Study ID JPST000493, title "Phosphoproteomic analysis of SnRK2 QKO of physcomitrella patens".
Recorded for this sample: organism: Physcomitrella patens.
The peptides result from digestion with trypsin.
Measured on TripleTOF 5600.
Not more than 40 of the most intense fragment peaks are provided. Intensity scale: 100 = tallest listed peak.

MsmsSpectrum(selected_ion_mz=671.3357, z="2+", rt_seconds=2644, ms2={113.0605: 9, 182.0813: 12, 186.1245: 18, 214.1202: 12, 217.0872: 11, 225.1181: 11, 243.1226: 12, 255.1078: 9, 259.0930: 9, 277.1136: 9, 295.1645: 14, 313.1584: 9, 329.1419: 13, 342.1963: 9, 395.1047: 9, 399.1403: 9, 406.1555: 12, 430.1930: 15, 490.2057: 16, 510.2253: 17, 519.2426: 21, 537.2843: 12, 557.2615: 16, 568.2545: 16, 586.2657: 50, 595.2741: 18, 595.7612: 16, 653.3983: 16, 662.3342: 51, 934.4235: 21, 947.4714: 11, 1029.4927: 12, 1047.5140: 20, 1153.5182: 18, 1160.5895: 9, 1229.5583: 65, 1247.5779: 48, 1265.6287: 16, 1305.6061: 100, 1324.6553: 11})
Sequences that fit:
1. NVDTVFEELLY [probable, 90%]
Elemental formula: C62H92N12O21; Explained intensity: 30%; Cleavages seen: 7 of 10; Observed mass: 1340.657 Da; Order not fixed by the main ion series: N1-V2, V5-E7
Identified fragments:
182.08,y1
295.16,y2
537.28,y4
214.12,b2
329.14,b3
430.19,b4
934.42,b8
1047.51,b9
1160.59,b10
1029.49,b9-H2O
186.12,a2
662.33,prec-H2O²⁺
519.24,internal FEEL